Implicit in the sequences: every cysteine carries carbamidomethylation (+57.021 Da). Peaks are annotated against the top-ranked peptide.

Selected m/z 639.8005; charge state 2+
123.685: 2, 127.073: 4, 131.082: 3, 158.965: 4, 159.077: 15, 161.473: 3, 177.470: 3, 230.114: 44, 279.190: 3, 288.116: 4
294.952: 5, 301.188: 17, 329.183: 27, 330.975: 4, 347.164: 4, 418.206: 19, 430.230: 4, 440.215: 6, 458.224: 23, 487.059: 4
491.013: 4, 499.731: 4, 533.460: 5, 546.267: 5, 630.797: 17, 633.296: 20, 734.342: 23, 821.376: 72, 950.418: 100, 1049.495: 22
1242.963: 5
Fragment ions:
- y3, 347.164
- y4, 418.206
- y5, 546.267
- y6, 633.296
- y7, 734.342
- y8, 821.376
- y9, 950.418
- y10, 1049.495
- b2, 159.077
- b3, 230.114
- b4, 329.183
- b5, 458.224
- b5-H2O, 440.215
- a2, 131.082
- a4, 301.188
- a5, 430.230
- precursor-H2O^2, 630.797
Proposed sequence: TGAVESTSQAGDR [99%]
PTMs: none
Elemental formula: C49H83N17O23
Monoisotopic mass: 1277.5848 Da
Species: Homo sapiens
Order not shown by the fragments: T1-G2, G11-R13

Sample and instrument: Material from Homo sapiens was analysed. The method of fragmentation was HCD.